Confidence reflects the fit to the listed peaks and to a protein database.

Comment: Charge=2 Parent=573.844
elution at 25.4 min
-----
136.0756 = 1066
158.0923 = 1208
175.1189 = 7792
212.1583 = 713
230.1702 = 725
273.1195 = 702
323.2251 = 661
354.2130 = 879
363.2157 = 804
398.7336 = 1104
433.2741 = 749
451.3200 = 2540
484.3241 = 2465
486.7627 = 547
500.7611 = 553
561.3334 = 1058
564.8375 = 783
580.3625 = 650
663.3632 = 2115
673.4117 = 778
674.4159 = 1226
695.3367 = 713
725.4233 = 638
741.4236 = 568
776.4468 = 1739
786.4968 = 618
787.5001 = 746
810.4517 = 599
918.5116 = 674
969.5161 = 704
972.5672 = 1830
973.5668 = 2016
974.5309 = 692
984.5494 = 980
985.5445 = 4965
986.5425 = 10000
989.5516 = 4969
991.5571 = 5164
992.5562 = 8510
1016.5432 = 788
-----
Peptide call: [+304.2071]-TQELPVR (strong)
Molecular formula: C44[13C]7H88N12[15N]2O15; Explained intensity: 28%; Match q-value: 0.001; Protein: Rho GTPase-activating protein 39 (Arhgap39, P59281); Stretches of unproven order: Q2-E3, P5-V6
Peaks accounted for: 175.1189 y1, 484.3241 y4, 663.3632 b3, 973.5668 b6 13C, 972.5672 b6, 776.4468 b4, 158.0923 y1-17, 354.2130 y3-17, 564.8375 parent-18(2+), 741.4236 y6

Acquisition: The sample comes from Mus musculus. Sample details: extract: streptavidin-enriched biotinylated proteins; fraction: fraction 4. Proteolytic enzyme: trypsin. Dissociation method: HCD.